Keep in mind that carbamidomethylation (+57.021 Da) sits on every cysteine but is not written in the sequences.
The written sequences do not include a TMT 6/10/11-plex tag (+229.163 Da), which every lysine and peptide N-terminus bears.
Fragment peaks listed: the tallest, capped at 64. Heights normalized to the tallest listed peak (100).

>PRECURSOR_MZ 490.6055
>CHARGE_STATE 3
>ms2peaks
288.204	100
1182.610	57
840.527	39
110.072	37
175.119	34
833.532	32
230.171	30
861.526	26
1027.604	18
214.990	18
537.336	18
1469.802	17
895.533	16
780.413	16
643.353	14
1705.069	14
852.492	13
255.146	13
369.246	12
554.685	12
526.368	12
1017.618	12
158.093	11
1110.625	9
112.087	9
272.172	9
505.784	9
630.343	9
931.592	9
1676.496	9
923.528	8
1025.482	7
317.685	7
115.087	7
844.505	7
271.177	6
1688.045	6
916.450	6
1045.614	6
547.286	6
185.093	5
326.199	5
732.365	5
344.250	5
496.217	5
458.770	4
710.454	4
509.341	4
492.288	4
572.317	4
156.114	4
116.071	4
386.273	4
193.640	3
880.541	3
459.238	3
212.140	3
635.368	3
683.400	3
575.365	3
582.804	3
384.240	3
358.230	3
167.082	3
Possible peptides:
* RPAPSGGASGDLR - 99%
PTMs: only the fixed ones | Calculated monoisotopic mass: 1468.7949 Da | Intensity explained: 46% | Bonds covered: 8 of 12 | Protein: mRNA decay activator protein ZFP36L2 (ZFP36L2, P47974) | Measured neutral mass: 1468.795 Da | Order not fixed by the main ion series: P2-A3, P4-S5, G10-D11
Annotated peaks: 112.087 -> immonium R-NH3, 158.093 -> y1-NH3, 175.119 -> y1, 193.640 -> b1^2, 230.171 -> cleaved tag, 271.177 -> y2-NH3, 288.204 -> y2, 386.273 -> b1, 505.784 -> b9^2, 526.368 -> a3, 537.336 -> b3-NH3, 547.286 -> y5, 582.804 -> b11-H2O^2, 732.365 -> y8, 852.492 -> b7, 895.533 -> a8, 916.450 -> y10, 923.528 -> b8, 1182.610 -> b11, 1469.802 -> precursor

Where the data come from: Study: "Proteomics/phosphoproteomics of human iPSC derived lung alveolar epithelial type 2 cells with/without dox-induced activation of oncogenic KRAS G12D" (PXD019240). This sample is of Homo sapiens origin. Recorded for this sample: strain: iPSC line with NKX2-1 GFP and SFTPC tdTomato reporters; material: iPSC-derived alveolar epithelial type 2 cells; genotype: doxycycline-inducible KRAS G12D in AAVS1; extract: whole proteome; tmt mix: doxycycline vs vehicle. Peptides were generated by digestion with trypsin. Tandem mass spectra were obtained on Q Exactive HF-X. Multiply charged fragments may be listed at their singly charged m/z, since the data were charge-deconvoluted.